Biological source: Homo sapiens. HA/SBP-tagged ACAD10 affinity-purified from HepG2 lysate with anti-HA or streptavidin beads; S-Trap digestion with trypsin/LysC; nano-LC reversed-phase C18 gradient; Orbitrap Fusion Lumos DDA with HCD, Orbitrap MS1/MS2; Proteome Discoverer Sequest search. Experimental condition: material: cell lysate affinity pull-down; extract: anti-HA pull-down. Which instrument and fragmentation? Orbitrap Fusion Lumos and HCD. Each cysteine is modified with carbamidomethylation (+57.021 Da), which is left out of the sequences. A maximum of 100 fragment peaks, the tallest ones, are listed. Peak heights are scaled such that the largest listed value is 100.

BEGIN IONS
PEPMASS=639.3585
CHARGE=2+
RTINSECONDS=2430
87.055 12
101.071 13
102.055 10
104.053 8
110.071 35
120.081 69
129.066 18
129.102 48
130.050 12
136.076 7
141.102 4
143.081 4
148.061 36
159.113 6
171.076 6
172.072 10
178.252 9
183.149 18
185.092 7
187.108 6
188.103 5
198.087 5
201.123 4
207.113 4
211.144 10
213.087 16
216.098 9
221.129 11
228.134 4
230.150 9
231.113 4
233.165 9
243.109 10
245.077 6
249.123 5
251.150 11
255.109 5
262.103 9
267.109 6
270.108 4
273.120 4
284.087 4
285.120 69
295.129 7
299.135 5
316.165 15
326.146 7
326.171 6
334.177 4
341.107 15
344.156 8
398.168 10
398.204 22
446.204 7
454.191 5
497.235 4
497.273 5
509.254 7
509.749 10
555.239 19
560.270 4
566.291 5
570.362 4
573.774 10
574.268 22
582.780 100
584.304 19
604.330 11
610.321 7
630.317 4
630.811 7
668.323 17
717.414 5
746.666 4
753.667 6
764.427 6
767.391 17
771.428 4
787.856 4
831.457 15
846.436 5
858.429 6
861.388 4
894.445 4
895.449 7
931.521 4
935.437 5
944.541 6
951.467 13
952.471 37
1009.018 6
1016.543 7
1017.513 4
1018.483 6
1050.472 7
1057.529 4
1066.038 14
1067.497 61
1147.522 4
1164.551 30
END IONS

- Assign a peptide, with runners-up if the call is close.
  VSFINIKTLNE - 0.99

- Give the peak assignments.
  87.055 [immonium N]; 102.055 [immonium E]; 120.081 [immonium F]; 130.050 [y1-H2O]; 148.061 [y1]; 159.113 [a2]; 187.108 [b2]; 245.077 [y2-NH3]; 262.103 [y2]; 316.165 [b3-H2O]; 334.177 [b3]; 604.330 [y5]; 717.414 [y6]; 831.457 [y7]; 944.541 [y8]

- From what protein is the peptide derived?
  Eukaryotic translation initiation factor 3 subunit D (EIF3D, O15371), residues 388 to 398.

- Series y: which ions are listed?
  y1, y2, y5, y6, y7 and y8.

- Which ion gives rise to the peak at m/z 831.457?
  The annotation at m/z 831.457 is y7, which stands for the last 7 residues (NIKTLNE), charge 1+.

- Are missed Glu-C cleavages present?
  It has none.